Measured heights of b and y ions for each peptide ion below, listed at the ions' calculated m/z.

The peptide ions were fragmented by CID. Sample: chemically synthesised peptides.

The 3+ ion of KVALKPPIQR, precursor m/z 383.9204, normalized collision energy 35
228.1707 <1> "b2"
257.1608 <2> "y4²⁺"
305.6872 <38> "y5²⁺"
319.2234 <2> "b6²⁺"
367.7498 <2> "b7²⁺"
369.7347 <5> "y6²⁺"
412.2918 <4> "b4"
416.2616 <1> "y3"
426.2767 <3> "y7²⁺"
461.7953 <68> "y8²⁺"
511.3295 <100> "y9²⁺"
513.3143 <12> "y4"
540.3868 <7> "b5"
610.3671 <28> "y5"

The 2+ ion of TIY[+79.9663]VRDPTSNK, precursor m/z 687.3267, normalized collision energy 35
215.1390 <2> "b2"
261.1557 <1> "y2"
348.1878 <3> "y3"
458.1687 <10> "b3"
458.7460 <2> "y8²⁺"
546.2882 <71> "y5"
557.2371 <3> "b4"
580.2608 <30> "y9²⁺"
614.2739 <5> "b10²⁺"
636.8029 <3> "y10²⁺"
661.3151 <4> "y6"
713.3382 <5> "b5"
817.4163 <9> "y7"
828.3652 <100> "b6"
916.4847 <14> "y8"
1026.4656 <2> "b8"
1159.5143 <15> "y9"
1227.5405 <4> "b10"

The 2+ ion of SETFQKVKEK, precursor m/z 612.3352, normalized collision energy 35
217.0819 <9> "b2"
276.1554 <11> "y2"
318.1296 <7> "b3"
380.2398 <2> "y6²⁺"
404.2504 <17> "y3"
453.7740 <8> "y7²⁺"
465.1980 <2> "b4"
474.7611 <2> "b8²⁺"
503.3188 <16> "y4"
504.2979 <100> "y8²⁺"
539.2824 <24> "b9²⁺"
568.8192 <6> "y9²⁺"
593.2566 <6> "b5"
631.4138 <18> "y5"
721.3515 <7> "b6"
759.4723 <15> "y6"
820.4199 <38> "b7"
906.5407 <20> "y7"
948.5149 <19> "b8"
1007.5884 <16> "y8"
1077.5575 <22> "b9"

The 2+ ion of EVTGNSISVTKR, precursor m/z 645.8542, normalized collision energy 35
229.1183 <3> "b2"
303.2139 <4> "y2"
330.1660 <1> "b3"
387.1874 <3> "b4"
395.7427 <3> "y7²⁺"
404.2616 <21> "y3"
452.7642 <6> "y8²⁺"
481.2749 <16> "y9²⁺"
501.2303 <2> "b5"
503.3300 <12> "y4"
531.7988 <100> "y10²⁺"
581.3329 <18> "y11²⁺"
588.2624 <3> "b6"
590.3621 <57> "y5"
701.3464 <2> "b7"
703.4461 <26> "y6"
790.4781 <31> "y7"
887.4469 <3> "b9"
904.5211 <11> "y8"
961.5425 <16> "y9"
1062.5902 <22> "y10"
1116.5895 <1> "b11"

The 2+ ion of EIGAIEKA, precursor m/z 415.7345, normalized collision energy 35
218.1499 <20> "y2"
243.1339 <9> "b2"
294.6712 <7> "y6²⁺"
347.1925 <70> "y3"
351.2133 <5> "y7²⁺"
371.1925 <15> "b4"
460.2766 <100> "y4"
484.2766 <2> "b5"
531.3137 <3> "y5"
588.3351 <36> "y6"
613.3192 <2> "b6"
741.4141 <1> "b7"

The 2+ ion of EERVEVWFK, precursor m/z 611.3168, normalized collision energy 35
294.1812 <25> "y2"
415.1936 <4> "b3"
464.7298 <4> "b7²⁺"
480.2605 <19> "y3"
482.2742 <16> "y7²⁺"
514.2620 <5> "b4"
538.2640 <10> "b8²⁺"
546.7955 <100> "y8²⁺"
579.3289 <32> "y4"
643.3046 <26> "b5"
708.3715 <4> "y5"
742.3730 <30> "b6"
807.4399 <4> "y6"
928.4523 <66> "b7"
1075.5208 <46> "b8"

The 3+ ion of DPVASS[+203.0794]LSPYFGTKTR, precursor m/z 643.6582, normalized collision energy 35
213.0870 <3> "b2"
253.1583 <1> "y4²⁺"
276.1666 <1> "y2"
312.1554 <22> "b3"
355.2032 <4> "y6²⁺"
383.1925 <26> "b4"
470.2245 <11> "b5"
485.2613 <21> "y8²⁺"
505.3093 <13> "y4"
528.7773 <40> "y9²⁺"
562.3307 <3> "y5"
585.3193 <25> "y10²⁺"
709.3992 <6> "y6"
730.3750 <16> "y11²⁺"
760.3359 <3> "b6"
773.8910 <90> "y12²⁺"
809.4096 <100> "y13²⁺"
827.4039 <1> "b14²⁺"
858.9438 <25> "y14²⁺"
872.4625 <4> "y7"
873.4200 <5> "b7"
907.4702 <1> "y15²⁺"
960.4520 <2> "b8"
969.5153 <3> "y8"
1056.5472 <7> "y9"
1057.5048 <3> "b9"

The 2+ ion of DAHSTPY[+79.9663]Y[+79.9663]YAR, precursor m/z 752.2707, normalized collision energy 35
246.1561 <2> "y2"
324.1302 <22> "b3"
409.2194 <2> "y3"
411.1623 <10> "b4"
426.6498 <2> "b7²⁺"
448.1430 <1> "y5²⁺"
496.6694 <2> "y6²⁺"
512.2100 <15> "b5"
547.1932 <4> "y7²⁺"
548.1647 <3> "b8²⁺"
590.7092 <2> "y8²⁺"
609.2627 <4> "b6"
629.6964 <6> "b9²⁺"
652.2491 <3> "y4"
659.2387 <48> "y9²⁺"
665.2149 <3> "b10²⁺"
694.7573 <34> "y10²⁺"
895.2787 <2> "y5"
992.3315 <100> "y6"
1093.3792 <26> "y7"
1095.3220 <2> "b8"
1180.4111 <29> "y8"
1329.4225 <6> "b10"
1388.5072 <3> "y10"

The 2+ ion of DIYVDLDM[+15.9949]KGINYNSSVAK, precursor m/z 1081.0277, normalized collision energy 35
392.1816 <26> "b3"
404.2504 <5> "y4"
491.2824 <26> "y5"
605.3253 <21> "y6"
606.2770 <37> "b5"
664.3373 <11> "y12²⁺"
719.3610 <26> "b6"
768.3887 <21> "y7"
778.3929 <11> "y14²⁺"
778.8687 <21> "b13²⁺"
834.3880 <21> "b7"
835.9064 <42> "y15²⁺"
882.4316 <58> "y8"
885.4406 <47> "y16²⁺"
966.9722 <16> "y17²⁺"
972.4564 <5> "b17²⁺"
981.4234 <16> "b8"
995.5156 <16> "y9"
1007.9750 <11> "b18²⁺"
1023.5142 <37> "y18²⁺"
1052.5371 <100> "y10"
1109.5183 <5> "b9"
1166.5398 <16> "b10"
1180.6321 <32> "y11"
1279.6239 <32> "b11"
1327.6675 <47> "y12"
1393.6667 <16> "b12"
1442.6945 <16> "y13"
1555.7784 <16> "y14"
1556.7301 <11> "b13"
1670.8054 <26> "y15"

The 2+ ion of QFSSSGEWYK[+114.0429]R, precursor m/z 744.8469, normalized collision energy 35
276.1343 <12> "b2"
363.1663 <9> "b3"
417.2568 <55> "y2"
448.2247 <4> "y5²⁺"
450.1983 <4> "b4"
476.7354 <5> "y6²⁺"
520.2514 <22> "y7²⁺"
537.2303 <6> "b5"
563.7675 <30> "y8²⁺"
580.3202 <98> "y3"
594.2518 <4> "b6"
607.2834 <37> "y9²⁺"
657.7911 <3> "b10²⁺"
680.8177 <26> "y10²⁺"
723.2944 <23> "b7"
766.3995 <100> "y4"
895.4421 <23> "y5"
909.3737 <5> "b8"
952.4636 <66> "y6"
1039.4956 <38> "y7"
1072.4370 <6> "b9"
1126.5276 <25> "y8"
1213.5596 <52> "y9"
1314.5750 <12> "b10"

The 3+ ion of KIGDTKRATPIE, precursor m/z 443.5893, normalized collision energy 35
148.0604 <15> "y1"
242.1863 <1> "b2"
358.1973 <4> "y3"
400.2429 <2> "b7²⁺"
414.2347 <24> "b4"
435.7614 <3> "b8²⁺"
458.2665 <31> "y8²⁺"
459.2449 <17> "y4"
486.2853 <5> "b9²⁺"
534.8116 <3> "b10²⁺"
544.2908 <6> "y10²⁺"
591.3537 <100> "b11²⁺"
600.8328 <15> "y11²⁺"

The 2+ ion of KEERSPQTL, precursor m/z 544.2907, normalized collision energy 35
233.1496 <16> "y2"
258.1448 <5> "b2"
351.2007 <4> "y6²⁺"
364.1903 <2> "b6²⁺"
387.1874 <5> "b3"
428.2196 <56> "b7²⁺"
458.2609 <11> "y4"
478.7434 <100> "b8²⁺"
480.2433 <3> "y8²⁺"
630.3206 <14> "b5"
701.3940 <13> "y6"
727.3734 <6> "b6"
830.4366 <50> "y7"
855.4319 <26> "b7"
959.4792 <66> "y8"